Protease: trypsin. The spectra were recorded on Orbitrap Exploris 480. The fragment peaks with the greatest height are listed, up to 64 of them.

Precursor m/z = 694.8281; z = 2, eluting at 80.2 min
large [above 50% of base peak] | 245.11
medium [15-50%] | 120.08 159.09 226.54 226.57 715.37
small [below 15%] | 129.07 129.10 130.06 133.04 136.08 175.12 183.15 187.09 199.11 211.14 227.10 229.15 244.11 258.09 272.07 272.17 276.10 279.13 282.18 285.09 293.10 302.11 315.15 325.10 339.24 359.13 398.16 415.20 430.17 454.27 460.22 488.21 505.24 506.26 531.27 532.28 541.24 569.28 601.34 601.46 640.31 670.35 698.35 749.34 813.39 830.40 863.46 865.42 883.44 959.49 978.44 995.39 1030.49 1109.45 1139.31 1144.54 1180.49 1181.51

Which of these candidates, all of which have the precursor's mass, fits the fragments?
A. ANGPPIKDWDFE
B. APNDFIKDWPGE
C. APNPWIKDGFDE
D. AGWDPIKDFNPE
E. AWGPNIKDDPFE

D, AGWDPIKDFNPE.

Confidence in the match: very strong
Ion assignments: 245.11 (y2+ +PE); 749.34 (y6+); 959.49 (y8+ +PI); 129.07 (b2+ +AG); 315.15 (b3+ +W); 430.17 (b4+ +D); 640.31 (b6+ +PI); 883.44 (b8+ +KD); 1030.49 (b9+ +F); 1144.54 (b10+ +N); 227.10 (y2-H2O+); 488.21 (y4-H2O+); 865.42 (b8-H2O+); 183.15 (int(PI-CO)); 211.14 (int(PI)); 244.11 (int(GW)); 302.11 (int(WD)); 339.24 (int(PIK)); 359.13 (int(GWD)); 454.27 (int(DPIK)); 505.24 (int(KDFN)); 120.08 (imm(F)); 159.09 (imm(W))